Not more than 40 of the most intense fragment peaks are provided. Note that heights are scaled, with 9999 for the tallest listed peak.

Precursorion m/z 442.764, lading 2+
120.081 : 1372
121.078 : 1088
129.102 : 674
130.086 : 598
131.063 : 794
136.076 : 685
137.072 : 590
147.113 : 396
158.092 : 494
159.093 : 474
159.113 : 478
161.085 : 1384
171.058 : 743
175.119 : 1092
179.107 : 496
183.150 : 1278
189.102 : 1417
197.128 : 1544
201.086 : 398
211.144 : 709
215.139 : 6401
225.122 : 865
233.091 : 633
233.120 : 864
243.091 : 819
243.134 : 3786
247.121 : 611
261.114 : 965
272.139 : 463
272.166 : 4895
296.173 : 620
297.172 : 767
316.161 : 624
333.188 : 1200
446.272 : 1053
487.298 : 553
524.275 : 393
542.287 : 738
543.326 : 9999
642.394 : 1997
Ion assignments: [(158.092, "y1-17"), (175.119, "y1"), (183.150, "internal-PL-28"), (197.128, "internal-VP"), (211.144, "internal-PL"), (215.139, "a2"), (225.122, "b2-18"), (243.134, "b2"), (272.166, "y5^2+"), (316.161, "y3-17"), (333.188, "y3"), (446.272, "y4"), (543.326, "y5"), (642.394, "y6")]
Assignment: EIVPLTGR (confident)
Mods: none
Molecular formula: C39H69N11O12
Theoretical neutral mass: 883.5127 Da
Matched intensity: 65%
From protein: Hydroperoxide lyase (hpl, Q8L6G1)
Taxon: Physcomitrium patens
Precursor neutral mass: 883.513 Da

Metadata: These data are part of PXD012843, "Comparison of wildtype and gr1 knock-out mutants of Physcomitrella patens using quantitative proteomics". The sample analysed here came from Physcomitrium patens. Sample conditions: material: protonema; treatment: high light; time: 1 h; mixed genotypes: wild type background (plastid roGFP2 sensor line) and gr1 knockout. The peptides result from digestion with trypsin. Measured on Q Exactive (HCD).